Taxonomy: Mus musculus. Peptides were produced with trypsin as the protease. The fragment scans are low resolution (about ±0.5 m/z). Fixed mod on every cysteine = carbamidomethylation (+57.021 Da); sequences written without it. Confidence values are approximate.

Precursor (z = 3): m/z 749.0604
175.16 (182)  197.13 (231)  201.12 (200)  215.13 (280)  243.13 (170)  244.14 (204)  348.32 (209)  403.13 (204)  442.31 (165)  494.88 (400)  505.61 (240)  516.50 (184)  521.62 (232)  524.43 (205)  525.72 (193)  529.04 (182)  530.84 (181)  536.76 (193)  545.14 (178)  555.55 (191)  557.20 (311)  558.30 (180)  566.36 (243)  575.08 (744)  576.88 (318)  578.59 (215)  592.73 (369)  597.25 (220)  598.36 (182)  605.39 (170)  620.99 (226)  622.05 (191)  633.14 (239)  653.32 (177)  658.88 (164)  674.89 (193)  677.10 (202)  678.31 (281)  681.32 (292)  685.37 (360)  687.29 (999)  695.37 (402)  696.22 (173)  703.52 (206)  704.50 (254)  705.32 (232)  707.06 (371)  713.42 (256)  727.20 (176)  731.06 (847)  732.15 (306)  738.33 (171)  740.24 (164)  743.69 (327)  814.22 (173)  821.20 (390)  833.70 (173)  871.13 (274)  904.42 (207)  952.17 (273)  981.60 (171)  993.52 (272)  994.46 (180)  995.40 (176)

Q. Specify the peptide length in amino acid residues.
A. It has 21 residues.

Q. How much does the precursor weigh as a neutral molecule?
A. Using (m/z − 1.00728) × 3, the mass is 2244.159 Da.

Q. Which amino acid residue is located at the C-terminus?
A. R = arginine.

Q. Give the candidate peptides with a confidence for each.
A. ADRYVVEATSGSSLNPGLRPR
How sure: confident

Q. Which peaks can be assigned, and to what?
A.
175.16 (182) [y1]  197.13 (231) [?]  201.12 (200) [?]  215.13 (280) [?]  243.13 (170) [?]  244.14 (204) [?]  348.32 (209) [?]  403.13 (204) [?]  442.31 (165) [?]  494.88 (400) [?]  505.61 (240) [?]  516.50 (184) [?]  521.62 (232) [?]  524.43 (205) [?]  525.72 (193) [?]  529.04 (182) [?]  530.84 (181) [?]  536.76 (193) [?]  545.14 (178) [?]  555.55 (191) [?]  557.20 (311) [?]  558.30 (180) [?]  566.36 (243) [?]  575.08 (744) [?]  576.88 (318) [?]  578.59 (215) [?]  592.73 (369) [?]  597.25 (220) [?]  598.36 (182) [?]  605.39 (170) [b5]  620.99 (226) [y12 2+]  622.05 (191) [?]  633.14 (239) [?]  653.32 (177) [?]  658.88 (164) [?]  674.89 (193) [?]  677.10 (202) [?]  678.31 (281) [?]  681.32 (292) [?]  685.37 (360) [?]  687.29 (999) [y19 3+ or b6-NH3]  695.37 (402) [y6]  696.22 (173) [y6 M+1]  703.52 (206) [?]  704.50 (254) [b6]  705.32 (232) [?]  707.06 (371) [y14 2+]  713.42 (256) [?]  727.20 (176) [?]  731.06 (847) [?]  732.15 (306) [?]  738.33 (171) [?]  740.24 (164) [?]  743.69 (327) [?]  814.22 (173) [?]  821.20 (390) [y16 2+]  833.70 (173) [?]  871.13 (274) [?]  904.42 (207) [b8]  952.17 (273) [y18 2+]  981.60 (171) [?]  993.52 (272) [?]  994.46 (180) [?]  995.40 (176) [?]

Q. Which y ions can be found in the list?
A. y1, y6, y12, y14, y16 and y18.

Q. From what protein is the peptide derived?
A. Synaptopodin 2-like protein (Synpo2l, Q8BWB1), residues 766 to 786.